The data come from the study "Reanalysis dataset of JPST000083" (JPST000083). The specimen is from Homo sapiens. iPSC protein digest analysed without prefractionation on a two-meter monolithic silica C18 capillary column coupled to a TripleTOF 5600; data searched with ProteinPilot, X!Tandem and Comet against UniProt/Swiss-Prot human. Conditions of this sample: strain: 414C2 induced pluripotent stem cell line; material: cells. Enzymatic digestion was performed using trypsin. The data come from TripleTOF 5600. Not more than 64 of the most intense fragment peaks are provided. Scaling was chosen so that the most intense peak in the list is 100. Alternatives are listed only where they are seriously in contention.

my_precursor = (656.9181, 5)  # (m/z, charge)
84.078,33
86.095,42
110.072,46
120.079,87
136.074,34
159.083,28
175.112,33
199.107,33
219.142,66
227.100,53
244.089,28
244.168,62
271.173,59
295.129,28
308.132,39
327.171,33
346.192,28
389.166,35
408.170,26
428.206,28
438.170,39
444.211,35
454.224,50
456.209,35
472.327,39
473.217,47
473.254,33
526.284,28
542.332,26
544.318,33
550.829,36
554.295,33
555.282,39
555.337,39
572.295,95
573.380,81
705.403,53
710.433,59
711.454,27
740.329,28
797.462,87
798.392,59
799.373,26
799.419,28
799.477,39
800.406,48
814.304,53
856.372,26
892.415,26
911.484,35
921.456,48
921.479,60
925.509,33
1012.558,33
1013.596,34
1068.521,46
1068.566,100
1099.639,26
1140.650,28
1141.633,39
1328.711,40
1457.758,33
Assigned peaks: 472.327: y4; 573.380: y5; 710.433: y6; 797.462: y7; 925.509: y8; 1012.558: y9; 1328.711: y12; 1457.758: y13; 572.295: b5; 798.392: b7; 911.484: b8; 271.173: y2-NH3; 327.171: b3-H2O; 456.209: b4-NH3; 554.295: b5-H2O; 555.282: b5-NH3; 444.211: internal TDQV; 86.095: imm L/I; 110.072: imm H
Assignment: KTDQVPEINDWTHC(cam)VETSQSQSHTLAIR
Match probability: 0.90
Modifications: carbamidomethylation on C14
Precursor error: -1.1 ppm
Bond coverage: 11 of 27
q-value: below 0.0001
Protein: Elongator complex protein 2 (ELP2, Q6IA86)
Taxon: Homo sapiens